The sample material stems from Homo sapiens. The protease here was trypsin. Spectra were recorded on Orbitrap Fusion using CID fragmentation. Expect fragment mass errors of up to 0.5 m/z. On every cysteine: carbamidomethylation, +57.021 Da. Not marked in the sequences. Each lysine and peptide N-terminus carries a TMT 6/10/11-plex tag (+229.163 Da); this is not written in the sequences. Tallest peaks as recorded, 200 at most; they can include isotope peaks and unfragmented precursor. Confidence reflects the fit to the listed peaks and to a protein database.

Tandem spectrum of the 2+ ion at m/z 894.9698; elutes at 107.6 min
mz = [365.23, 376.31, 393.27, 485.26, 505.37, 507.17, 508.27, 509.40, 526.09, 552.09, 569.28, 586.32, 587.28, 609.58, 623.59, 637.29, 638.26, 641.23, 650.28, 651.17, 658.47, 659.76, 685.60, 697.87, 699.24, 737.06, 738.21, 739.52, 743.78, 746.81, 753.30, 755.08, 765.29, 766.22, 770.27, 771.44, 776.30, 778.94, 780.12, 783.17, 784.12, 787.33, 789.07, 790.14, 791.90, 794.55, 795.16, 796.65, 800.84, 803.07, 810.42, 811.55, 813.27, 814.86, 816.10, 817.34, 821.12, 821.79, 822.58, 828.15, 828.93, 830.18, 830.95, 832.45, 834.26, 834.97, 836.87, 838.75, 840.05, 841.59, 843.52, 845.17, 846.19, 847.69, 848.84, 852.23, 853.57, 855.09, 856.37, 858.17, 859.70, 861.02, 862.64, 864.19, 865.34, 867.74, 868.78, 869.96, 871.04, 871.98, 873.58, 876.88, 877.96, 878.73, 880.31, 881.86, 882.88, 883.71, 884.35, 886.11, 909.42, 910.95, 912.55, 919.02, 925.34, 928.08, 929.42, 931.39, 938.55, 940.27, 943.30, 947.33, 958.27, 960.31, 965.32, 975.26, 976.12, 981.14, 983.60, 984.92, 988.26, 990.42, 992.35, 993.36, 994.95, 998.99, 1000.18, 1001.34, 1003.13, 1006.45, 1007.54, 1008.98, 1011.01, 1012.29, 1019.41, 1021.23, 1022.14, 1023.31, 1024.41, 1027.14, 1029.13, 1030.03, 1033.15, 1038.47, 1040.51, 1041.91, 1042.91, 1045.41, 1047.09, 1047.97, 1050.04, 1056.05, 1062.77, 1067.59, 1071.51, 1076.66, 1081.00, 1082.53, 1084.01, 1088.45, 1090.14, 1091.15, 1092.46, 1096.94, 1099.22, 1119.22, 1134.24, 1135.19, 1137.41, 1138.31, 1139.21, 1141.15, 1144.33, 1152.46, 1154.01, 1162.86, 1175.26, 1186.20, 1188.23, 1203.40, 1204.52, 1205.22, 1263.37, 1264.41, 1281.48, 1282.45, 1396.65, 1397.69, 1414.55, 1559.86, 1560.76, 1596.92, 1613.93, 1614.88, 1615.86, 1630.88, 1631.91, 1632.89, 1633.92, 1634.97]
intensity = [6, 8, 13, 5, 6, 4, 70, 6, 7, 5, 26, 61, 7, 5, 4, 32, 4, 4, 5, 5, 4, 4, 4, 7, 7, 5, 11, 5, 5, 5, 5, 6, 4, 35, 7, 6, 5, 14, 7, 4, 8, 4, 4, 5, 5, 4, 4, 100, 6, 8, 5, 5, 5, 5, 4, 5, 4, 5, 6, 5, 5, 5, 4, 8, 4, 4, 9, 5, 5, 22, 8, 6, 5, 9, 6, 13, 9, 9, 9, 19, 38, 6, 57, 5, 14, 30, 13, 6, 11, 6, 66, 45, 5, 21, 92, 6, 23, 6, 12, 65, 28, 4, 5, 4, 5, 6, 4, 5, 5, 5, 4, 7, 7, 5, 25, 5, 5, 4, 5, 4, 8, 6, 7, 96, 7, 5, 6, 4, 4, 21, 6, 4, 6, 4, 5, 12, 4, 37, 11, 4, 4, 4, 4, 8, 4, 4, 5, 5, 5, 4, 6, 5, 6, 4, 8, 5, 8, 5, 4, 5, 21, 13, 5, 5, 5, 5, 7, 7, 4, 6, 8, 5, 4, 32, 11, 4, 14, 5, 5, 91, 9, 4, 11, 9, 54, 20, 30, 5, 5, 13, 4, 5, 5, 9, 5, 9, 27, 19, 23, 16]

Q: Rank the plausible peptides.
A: YDEENLPIPNSLR, probability 99%

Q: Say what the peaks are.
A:
mz,ion
365.23,a1
393.27,b1
508.27,b2
509.40,b2 isotope
569.28,y5-NH3
586.32,y5
587.28,y5 isotope
637.29,b3
638.26,b3 isotope
738.21,a4
766.22,b4
796.65,y7
852.23,a5
880.31,b5
886.11,p-H2O(2+)
909.42,y8
993.36,b6
1006.45,y9-NH3
1007.54,y9-NH3 isotope
1023.31,y9
1024.41,y9 isotope
1152.46,y10
1203.40,b8
1204.52,b8 isotope
1281.48,y11
1282.45,y11 isotope
1396.65,y12
1414.55,b10
1614.88,b12
1615.86,b12 isotope

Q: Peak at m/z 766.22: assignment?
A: m/z 766.22 corresponds to b4, i.e. the first 4 residues (YDEE), charge 1+.

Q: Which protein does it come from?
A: Zinc finger protein 292 (ZNF292, O60281), residues 417 to 429.